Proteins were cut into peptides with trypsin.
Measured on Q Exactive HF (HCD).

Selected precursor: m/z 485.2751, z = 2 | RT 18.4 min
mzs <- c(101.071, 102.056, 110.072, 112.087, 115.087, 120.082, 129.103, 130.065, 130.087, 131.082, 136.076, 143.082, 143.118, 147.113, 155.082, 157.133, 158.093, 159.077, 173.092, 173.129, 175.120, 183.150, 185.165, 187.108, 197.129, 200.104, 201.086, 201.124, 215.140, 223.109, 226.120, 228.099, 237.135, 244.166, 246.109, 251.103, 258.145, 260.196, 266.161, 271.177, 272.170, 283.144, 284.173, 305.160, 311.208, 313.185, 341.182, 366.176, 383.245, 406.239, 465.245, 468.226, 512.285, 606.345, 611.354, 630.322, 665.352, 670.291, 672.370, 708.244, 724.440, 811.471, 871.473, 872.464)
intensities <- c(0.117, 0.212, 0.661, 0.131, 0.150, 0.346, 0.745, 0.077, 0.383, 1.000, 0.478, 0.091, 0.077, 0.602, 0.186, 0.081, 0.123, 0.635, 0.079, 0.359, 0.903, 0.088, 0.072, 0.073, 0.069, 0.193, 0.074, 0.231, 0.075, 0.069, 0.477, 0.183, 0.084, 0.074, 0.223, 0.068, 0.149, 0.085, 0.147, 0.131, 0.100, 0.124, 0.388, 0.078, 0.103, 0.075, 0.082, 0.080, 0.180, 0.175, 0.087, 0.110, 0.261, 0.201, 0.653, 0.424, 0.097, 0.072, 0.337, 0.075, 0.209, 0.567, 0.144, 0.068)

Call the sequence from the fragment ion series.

Given a precursor m/z of 485.2751 and a charge of 2+, the neutral mass equals 968.536 Da.

Beginning at water plus a proton (19.018), read the y ions from the C-terminus:
y1 147.113: +128.095 = K
y2 284.173: +137.060 = H
y3 383.245: +99.072 = V
y4 512.285: +129.040 = E
y5 611.354: +99.069 = V
y6 724.440: +113.086 = L/I
y7 811.471: +87.031 = S
Difference between MH+ and the last y ion: 158.07 = a gap that fits A + S, or G + T (order open)

b ions in order from the N-terminus, measured from a proton (1.007):
b2 159.077: +158.070 = a gap that fits A + S, or G + T (order open)
b3 246.109: +87.032 = S

Together the steps give <158.070>SLVEVHK, with each open stretch written as its mass. Any L could be I.

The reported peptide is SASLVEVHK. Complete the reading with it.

- SA: calculated 158.069, observed 158.070
The whole peptide comes to 968.529 Da, against 968.536 measured.

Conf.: 99%
Identified fragments:
- 102.056: imm(E)
- 110.072: imm(H)
- 129.103: y1-H2O
- 130.087: y1-NH3
- 131.082: a2
- 147.113: y1
- 159.077: b2
- 173.129: internal SL-CO
- 201.124: internal SL
- 228.099: b3-H2O
- 237.135: internal VH
- 246.109: b3
- 266.161: y2-H2O
- 284.173: y2
- 341.182: b4-H2O
- 366.176: internal EVH
- 383.245: y3
- 406.239: y7++
- 465.245: internal VEVH
- 512.285: y4
- 611.354: y5
- 724.440: y6
- 811.471: y7